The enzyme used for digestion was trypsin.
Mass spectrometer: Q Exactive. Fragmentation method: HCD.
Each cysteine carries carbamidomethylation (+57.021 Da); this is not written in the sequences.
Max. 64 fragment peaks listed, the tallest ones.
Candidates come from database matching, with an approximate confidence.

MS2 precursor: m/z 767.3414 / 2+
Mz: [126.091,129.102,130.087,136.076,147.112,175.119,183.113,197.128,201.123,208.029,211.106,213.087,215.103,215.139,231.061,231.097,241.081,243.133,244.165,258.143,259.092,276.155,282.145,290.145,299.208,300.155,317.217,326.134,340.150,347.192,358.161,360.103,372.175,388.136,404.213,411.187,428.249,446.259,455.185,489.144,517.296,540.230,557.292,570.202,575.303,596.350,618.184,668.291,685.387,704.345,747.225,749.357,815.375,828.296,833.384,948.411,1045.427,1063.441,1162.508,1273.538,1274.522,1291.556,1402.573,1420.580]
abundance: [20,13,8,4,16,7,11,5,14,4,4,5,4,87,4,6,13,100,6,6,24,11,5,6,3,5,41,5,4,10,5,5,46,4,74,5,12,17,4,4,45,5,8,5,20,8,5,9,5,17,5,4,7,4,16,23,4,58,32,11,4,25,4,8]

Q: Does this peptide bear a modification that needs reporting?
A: Yes, this peptide carries acetylation on K11.

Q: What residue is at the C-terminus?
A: Residue: lysine (K).

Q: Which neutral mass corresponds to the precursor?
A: Take the m/z, subtract 1.00728, multiply what remains by 2, and you get 1532.668 Da.

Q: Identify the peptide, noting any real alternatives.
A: IEEVDDEEEEK[+42.0106]K (very likely)

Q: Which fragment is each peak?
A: 243.13 b2+, 215.14 a2+, 1063.44 y8+, 372.18 b3+, 317.22 y2+, 1162.51 y9+, 1291.56 y10+, 259.09 int. EE, 948.41 y7+, 126.09 immonium K(ac)-NH3, 575.30 y4+, 446.26 y3+, 704.35 y5+, 833.38 y6+, 147.11 y1+, 129.10 y1-H2O+, 241.08 int. EE-H2O, 428.25 y3-H2O+, 1273.54 y10-H2O+, 1420.58 y11+, 130.09 y1-NH3+, 557.29 y4-H2O+, 815.38 y6-H2O+, 231.10 int. EE-CO, 282.15 int. EK[+42.0106]-H2O, 300.16 int. EK[+42.0106], 358.16 int. EEV, 360.10 int. DDE, 388.14 int. EEE, 1045.43 y8-H2O+, 231.06 int. DD, 215.10 int. VD, 1274.52 y10-NH3+, 489.14 int. DDEE, 340.15 int. EEV-H2O, 1402.57 y11-H2O+, 299.21 y2-H2O+